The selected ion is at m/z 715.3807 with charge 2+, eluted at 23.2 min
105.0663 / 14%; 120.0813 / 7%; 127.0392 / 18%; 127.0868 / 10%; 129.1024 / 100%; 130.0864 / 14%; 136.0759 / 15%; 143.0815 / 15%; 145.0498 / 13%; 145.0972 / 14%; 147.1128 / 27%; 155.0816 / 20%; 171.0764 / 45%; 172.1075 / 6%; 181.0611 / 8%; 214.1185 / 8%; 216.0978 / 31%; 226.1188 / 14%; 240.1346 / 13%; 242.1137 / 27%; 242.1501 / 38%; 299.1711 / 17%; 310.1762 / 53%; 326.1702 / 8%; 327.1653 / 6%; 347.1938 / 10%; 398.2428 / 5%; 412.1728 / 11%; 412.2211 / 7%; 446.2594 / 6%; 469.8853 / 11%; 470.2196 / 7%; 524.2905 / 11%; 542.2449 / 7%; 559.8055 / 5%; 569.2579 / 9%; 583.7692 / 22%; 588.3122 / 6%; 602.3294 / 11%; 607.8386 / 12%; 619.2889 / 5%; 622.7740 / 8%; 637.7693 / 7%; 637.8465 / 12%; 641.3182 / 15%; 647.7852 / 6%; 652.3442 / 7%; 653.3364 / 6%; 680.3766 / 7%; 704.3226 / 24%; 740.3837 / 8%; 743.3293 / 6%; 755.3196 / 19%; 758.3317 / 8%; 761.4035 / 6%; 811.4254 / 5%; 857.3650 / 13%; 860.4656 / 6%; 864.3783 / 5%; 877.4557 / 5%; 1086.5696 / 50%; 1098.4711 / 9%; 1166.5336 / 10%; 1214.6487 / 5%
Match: SQKPEVSEVVAEK (0.99)
Elemental formula: C61H104N16O23; Backbone bonds with an ion: 7 of 12; Precursor neutral mass: 1428.747 Da; Order taken from the database: S1-Q2, P4-E5, S7-V9, A11-E12
Ion assignments:
105.0663 / 14% [n/a]; 120.0813 / 7% [n/a]; 127.0392 / 18% [n/a]; 127.0868 / 10% [n/a]; 129.1024 / 100% [y(1)-H2O]; 130.0864 / 14% [y(1)-NH3]; 136.0759 / 15% [n/a]; 143.0815 / 15% [n/a]; 145.0498 / 13% [n/a]; 145.0972 / 14% [n/a]; 147.1128 / 27% [y(1)]; 155.0816 / 20% [n/a]; 171.0764 / 45% [n/a]; 172.1075 / 6% [n/a]; 181.0611 / 8% [n/a]; 214.1185 / 8% [n/a]; 216.0978 / 31% [b(2)]; 226.1188 / 14% [n/a]; 240.1346 / 13% [n/a]; 242.1137 / 27% [n/a]; 242.1501 / 38% [n/a]; 299.1711 / 17% [n/a]; 310.1762 / 53% [n/a]; 326.1702 / 8% [b(6)-H2O²⁺]; 327.1653 / 6% [b(3)-NH3]; 347.1938 / 10% [y(3)]; 398.2428 / 5% [n/a]; 412.1728 / 11% [n/a]; 412.2211 / 7% [n/a]; 446.2594 / 6% [y(4)]; 469.8853 / 11% [n/a]; 470.2196 / 7% [n/a]; 524.2905 / 11% [n/a]; 542.2449 / 7% [n/a]; 559.8055 / 5% [n/a]; 569.2579 / 9% [n/a]; 583.7692 / 22% [n/a]; 588.3122 / 6% [n/a]; 602.3294 / 11% [n/a]; 607.8386 / 12% [y(11)²⁺]; 619.2889 / 5% [n/a]; 622.7740 / 8% [n/a]; 637.7693 / 7% [n/a]; 637.8465 / 12% [n/a]; 641.3182 / 15% [n/a]; 647.7852 / 6% [n/a]; 652.3442 / 7% [n/a]; 653.3364 / 6% [n/a]; 680.3766 / 7% [n/a]; 704.3226 / 24% [n/a]; 740.3837 / 8% [n/a]; 743.3293 / 6% [n/a]; 755.3196 / 19% [n/a]; 758.3317 / 8% [n/a]; 761.4035 / 6% [y(7)]; 811.4254 / 5% [n/a]; 857.3650 / 13% [n/a]; 860.4656 / 6% [y(8)]; 864.3783 / 5% [n/a]; 877.4557 / 5% [n/a]; 1086.5696 / 50% [y(10)]; 1098.4711 / 9% [n/a]; 1166.5336 / 10% [n/a]; 1214.6487 / 5% [y(11)]

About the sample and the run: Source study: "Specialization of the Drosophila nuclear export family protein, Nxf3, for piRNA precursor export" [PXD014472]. Sample species: Drosophila melanogaster. Conditions of this sample: strain: w1118; material: ovary; genotype: wild type (control); time: 3-5 days old; treatment: Nxf3 immunoprecipitation; extract: anti-Nxf3 immunoprecipitate, on-bead trypsin digest. For digestion, trypsin was used. Measured on Q Exactive HF (HCD).